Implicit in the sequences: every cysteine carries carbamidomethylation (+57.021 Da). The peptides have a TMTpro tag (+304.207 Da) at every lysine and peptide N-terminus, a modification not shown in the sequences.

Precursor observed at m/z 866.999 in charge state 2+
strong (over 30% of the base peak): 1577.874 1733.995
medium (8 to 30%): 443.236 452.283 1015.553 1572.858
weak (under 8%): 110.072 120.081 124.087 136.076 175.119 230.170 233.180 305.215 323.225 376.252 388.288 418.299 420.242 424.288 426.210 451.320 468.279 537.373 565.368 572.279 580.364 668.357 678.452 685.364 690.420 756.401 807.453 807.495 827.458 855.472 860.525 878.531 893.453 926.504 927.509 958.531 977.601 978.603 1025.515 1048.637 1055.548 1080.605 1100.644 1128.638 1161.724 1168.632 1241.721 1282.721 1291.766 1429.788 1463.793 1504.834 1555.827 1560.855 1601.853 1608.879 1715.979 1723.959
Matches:
- FILEAVAIEPGNR	almost certain
Mods: only the fixed ones; Explained intensity: 30%; Bonds covered: 10 of 12; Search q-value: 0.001; From protein: Huntingtin (HTT, A0A9F5J5A1); Location: 2188-2200; Measured neutral mass: 1731.983 Da; Order not fixed by the main ion series: P10-N12
Ions assigned: 120.081 is immonium F, 175.119 is y1, 305.215 is tag ion, 424.288 is a1, 426.210 is y4-NH3, 443.236 is y4, 452.283 is b1, 537.373 is a2, 565.368 is b2, 572.279 is y5, 678.452 is b3, 685.364 is y6, 756.401 is y7, 807.495 is b4, 855.472 is y8, 860.525 is b5-H2O, 878.531 is b5, 926.504 is y9, 927.509 is y9 iso1, 977.601 is b6, 1048.637 is b7, 1055.548 is y10, 1161.724 is b8, 1168.632 is y11

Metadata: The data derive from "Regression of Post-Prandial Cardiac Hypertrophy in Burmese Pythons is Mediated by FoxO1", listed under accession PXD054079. Origin (species): Python bivittatus. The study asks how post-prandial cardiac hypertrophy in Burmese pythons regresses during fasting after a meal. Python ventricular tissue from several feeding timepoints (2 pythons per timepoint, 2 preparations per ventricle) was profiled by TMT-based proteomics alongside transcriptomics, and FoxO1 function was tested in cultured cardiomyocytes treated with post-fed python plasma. Sample details: material: heart ventricle tissue; mixed: pooled feeding timepoints (TMT multiplex). The proteins had been digested by trypsin. Measurements were performed with Q Exactive HF-X as the instrument. The peak lists were processed by MaxQuant, which moves fragments of known charge to their 1+ m/z.